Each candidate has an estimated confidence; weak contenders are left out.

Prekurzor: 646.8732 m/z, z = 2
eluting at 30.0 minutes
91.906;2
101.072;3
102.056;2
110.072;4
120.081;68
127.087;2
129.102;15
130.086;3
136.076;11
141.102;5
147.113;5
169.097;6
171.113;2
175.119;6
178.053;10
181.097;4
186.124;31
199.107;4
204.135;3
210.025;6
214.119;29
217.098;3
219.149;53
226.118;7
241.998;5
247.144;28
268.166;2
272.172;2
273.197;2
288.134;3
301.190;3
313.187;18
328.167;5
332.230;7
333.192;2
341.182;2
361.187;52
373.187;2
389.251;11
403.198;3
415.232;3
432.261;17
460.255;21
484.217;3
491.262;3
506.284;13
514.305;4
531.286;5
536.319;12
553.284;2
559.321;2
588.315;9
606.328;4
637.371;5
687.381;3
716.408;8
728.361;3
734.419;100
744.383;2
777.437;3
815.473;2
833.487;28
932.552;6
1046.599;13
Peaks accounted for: 147.113 y_1, 332.230 y_2, 389.251 y_3, 536.319 y_4, 637.371 y_5, 734.419 y_6, 833.487 y_7, 932.552 y_8, 1046.599 y_9, 247.144 b_2, 361.187 b_3, 460.255 b_4, 559.321 b_5, 129.102 y_1-H2O, 130.086 y_1-NH3, 716.408 y_6-H2O, 815.473 y_7-H2O, 219.149 a_2, 333.192 a_3, 432.261 a_4, 171.113 internal-PT-CO, 181.097 internal-PT-H2O, 186.124 internal-VN-CO, 199.107 internal-PT, 214.119 internal-VN, 313.187 internal-VNV, 403.198 internal-PTFG, 491.262 internal-TFGK(cam), 588.315 internal-PTFGK(cam), 120.081 Imm-F
Ranked matches:
  FVNVVPTFGK(cam)K: more likely than not
Neutral mass: 1291.732 Da

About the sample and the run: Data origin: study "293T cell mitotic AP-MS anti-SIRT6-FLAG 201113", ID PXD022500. The sample was taken from Homo sapiens. The peptides come from proteins digested with trypsin. Instrument: Q Exactive HF (fragmentation by HCD).